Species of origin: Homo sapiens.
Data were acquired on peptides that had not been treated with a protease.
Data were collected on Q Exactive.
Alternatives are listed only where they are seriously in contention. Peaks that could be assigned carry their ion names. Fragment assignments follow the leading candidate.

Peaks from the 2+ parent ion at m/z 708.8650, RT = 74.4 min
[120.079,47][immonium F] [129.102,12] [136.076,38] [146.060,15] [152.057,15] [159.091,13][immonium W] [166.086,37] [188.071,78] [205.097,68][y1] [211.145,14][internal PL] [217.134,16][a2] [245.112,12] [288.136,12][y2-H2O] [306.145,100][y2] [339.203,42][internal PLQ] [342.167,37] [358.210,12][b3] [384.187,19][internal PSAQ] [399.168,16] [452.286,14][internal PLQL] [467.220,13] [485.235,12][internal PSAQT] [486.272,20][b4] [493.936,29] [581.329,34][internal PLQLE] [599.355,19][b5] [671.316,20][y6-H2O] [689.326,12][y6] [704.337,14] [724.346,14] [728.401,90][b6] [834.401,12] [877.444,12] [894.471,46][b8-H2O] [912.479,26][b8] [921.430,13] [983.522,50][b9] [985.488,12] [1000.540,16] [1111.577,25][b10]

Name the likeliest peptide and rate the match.
* FPLQLEPSAQTW - 99%